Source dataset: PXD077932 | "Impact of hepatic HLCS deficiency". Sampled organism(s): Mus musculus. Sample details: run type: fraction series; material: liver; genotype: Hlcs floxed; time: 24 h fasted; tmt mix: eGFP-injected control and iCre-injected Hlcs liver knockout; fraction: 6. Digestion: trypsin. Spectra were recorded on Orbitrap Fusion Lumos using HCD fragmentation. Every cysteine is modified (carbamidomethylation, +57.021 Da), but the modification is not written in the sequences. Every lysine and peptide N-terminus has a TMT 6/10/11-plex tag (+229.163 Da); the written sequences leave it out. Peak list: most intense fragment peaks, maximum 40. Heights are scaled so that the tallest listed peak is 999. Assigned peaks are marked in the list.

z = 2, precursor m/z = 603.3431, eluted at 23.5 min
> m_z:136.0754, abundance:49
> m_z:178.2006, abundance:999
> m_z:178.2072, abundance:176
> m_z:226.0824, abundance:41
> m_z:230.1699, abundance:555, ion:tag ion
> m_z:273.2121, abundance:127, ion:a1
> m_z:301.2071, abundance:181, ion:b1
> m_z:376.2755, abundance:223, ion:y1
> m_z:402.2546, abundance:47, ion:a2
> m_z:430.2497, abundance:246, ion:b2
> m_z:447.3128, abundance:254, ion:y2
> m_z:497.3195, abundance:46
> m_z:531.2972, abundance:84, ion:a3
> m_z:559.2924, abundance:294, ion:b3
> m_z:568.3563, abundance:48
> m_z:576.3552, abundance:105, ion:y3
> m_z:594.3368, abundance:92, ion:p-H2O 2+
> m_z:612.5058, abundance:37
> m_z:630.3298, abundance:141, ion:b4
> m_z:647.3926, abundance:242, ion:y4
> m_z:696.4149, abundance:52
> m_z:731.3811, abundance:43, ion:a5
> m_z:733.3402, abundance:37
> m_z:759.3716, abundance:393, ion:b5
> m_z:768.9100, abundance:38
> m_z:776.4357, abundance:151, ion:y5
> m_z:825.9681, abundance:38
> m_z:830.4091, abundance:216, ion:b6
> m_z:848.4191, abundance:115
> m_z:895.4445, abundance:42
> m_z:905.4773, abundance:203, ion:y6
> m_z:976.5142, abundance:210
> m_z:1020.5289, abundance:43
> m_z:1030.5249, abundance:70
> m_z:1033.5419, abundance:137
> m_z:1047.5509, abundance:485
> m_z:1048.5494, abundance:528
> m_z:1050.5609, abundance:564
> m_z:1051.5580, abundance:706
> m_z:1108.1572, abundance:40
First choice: AEEAEAK
How sure: 0.99
Elemental formula: C46[13C]8H90N10[15N]2O18
Calculated monoisotopic mass: 1204.6705 Da
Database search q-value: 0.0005
Source protein: Ubiquitin-associated protein 1 (Ubap1, Q8BH48)
Protein positions: 83-89
Protein's organism: Mus musculus
Observed mass: 1204.672 Da
Order not shown by the fragments: none